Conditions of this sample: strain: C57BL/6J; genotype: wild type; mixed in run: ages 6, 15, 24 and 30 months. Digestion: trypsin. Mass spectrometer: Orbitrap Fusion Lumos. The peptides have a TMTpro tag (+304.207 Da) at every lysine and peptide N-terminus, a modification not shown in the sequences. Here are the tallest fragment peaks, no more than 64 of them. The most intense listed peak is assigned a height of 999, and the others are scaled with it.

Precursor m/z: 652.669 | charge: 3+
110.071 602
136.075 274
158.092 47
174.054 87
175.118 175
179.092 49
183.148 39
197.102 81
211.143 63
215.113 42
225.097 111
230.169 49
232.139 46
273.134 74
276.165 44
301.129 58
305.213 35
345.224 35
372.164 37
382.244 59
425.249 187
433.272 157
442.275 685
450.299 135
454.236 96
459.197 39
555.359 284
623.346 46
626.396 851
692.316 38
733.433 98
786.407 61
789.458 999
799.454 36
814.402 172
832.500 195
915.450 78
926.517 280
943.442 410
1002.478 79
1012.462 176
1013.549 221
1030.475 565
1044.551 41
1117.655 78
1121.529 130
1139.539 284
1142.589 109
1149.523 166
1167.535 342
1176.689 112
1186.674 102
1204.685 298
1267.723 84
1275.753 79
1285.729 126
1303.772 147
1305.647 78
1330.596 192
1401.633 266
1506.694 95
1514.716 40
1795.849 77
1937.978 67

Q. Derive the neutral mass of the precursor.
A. 1954.985 Da, found by subtracting 1.00728 from the m/z and multiplying the difference by 3.

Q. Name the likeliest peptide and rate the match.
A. QW[Dioxidation]YESHYALPLGR
How sure: fairly high

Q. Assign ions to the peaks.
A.
y1 +R: 175.118
y2 +G: 232.139
y3 +L: 345.224
y4 +P: 442.275
y5 +L: 555.359
y6 +A: 626.396
y7 +Y: 789.458
y8 +H: 926.517
y9 +S: 1013.549
y10 +E: 1142.589
y11 +Y: 1305.647
b1 +Q: 433.272
b3 +W[Dioxidation]Y: 814.402
b4 +E: 943.442
b5 +S: 1030.475
b6 +H: 1167.535
b7 +Y: 1330.596
b8 +A: 1401.633
b9 +L: 1514.716
y1-NH3: 158.092
y2-NH3: 215.113
y4-NH3: 425.249
y12-NH3: 1506.694
b5-H2O: 1012.462
b6-H2O: 1149.523
b8-H2O 2+: 692.316
a2: 623.346
a3: 786.407
a4: 915.450
a5: 1002.478
a6: 1139.539
LP-CO internal: 183.148
SH-CO internal: 197.102
LP internal: 211.143
SH internal: 225.097
HY-CO internal: 273.134
HY internal: 301.129
HYA internal: 372.164
SHYA internal: 459.197
immonium H: 110.071
immonium Y: 136.075
cleaved tag: 305.213